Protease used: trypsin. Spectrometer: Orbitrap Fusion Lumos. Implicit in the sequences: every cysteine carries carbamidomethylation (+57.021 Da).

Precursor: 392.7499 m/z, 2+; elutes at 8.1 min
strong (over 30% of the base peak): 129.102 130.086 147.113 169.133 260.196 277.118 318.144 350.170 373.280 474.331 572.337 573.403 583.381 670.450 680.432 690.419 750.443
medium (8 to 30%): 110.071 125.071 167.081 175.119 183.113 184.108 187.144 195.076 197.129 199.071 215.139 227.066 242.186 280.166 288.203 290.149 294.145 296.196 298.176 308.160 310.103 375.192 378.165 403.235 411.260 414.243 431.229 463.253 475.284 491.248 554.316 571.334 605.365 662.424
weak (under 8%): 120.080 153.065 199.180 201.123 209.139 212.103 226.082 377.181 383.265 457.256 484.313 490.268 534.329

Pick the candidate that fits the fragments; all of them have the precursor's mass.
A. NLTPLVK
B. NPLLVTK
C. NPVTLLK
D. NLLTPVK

Candidate C. Series b and y, matched ions: 2 for A, 4 for B, 6 for C and 2 for D.

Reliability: 0.99
Labelled peaks:
y1	147.11
y2	260.20
y1-H2O	129.10
y4	474.33
y1-NH3	130.09
y3	373.28
y6	670.45
internal-PVT	298.18
internal-PVTL	411.26
a2	184.11
internal-PVT-H2O	280.17
b2-NH3	195.08
y2-H2O	242.19
b3-NH3	294.15
b2	212.10